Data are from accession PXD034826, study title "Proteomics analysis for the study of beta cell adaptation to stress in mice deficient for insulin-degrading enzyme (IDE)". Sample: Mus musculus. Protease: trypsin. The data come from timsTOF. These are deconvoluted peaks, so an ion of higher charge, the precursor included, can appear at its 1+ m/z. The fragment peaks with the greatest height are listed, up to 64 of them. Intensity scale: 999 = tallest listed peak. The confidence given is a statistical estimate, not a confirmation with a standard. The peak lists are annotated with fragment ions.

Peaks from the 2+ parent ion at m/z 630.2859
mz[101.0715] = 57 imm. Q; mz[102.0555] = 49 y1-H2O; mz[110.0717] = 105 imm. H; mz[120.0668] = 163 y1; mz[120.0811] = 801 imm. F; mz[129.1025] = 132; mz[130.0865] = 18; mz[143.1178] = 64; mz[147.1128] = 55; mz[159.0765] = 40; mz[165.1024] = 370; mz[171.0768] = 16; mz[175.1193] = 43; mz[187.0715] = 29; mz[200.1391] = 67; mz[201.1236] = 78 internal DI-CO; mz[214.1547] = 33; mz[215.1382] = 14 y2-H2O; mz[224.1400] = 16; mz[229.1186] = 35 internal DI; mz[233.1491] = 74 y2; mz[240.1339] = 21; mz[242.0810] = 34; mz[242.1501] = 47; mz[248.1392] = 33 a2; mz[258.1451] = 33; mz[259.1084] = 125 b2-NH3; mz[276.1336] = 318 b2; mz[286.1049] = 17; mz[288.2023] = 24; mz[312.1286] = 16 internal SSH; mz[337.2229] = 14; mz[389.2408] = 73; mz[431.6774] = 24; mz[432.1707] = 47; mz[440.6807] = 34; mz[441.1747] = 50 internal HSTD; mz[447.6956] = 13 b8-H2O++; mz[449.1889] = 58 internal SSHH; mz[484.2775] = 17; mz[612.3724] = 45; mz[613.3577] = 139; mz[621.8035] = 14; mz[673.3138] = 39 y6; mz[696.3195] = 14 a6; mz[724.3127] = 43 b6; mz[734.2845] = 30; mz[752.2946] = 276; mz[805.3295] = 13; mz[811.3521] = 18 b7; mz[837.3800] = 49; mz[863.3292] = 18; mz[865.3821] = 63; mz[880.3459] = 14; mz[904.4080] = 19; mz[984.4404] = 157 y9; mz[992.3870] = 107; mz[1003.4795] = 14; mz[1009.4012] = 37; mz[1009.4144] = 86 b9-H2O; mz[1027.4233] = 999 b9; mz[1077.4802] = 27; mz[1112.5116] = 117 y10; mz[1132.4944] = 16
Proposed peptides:
- FQSSHHSTDIT (confidence 99%)
Modifications: none
Elemental formula: C53H78N16O20
Theoretical neutral mass: 1258.5578 Da
Precursor mass error: -0.5 ppm
Protein match: Endoplasmin (Hsp90b1, P08113)
Residues: 512-522
Species: Mus musculus
Measured neutral mass: 1258.557 Da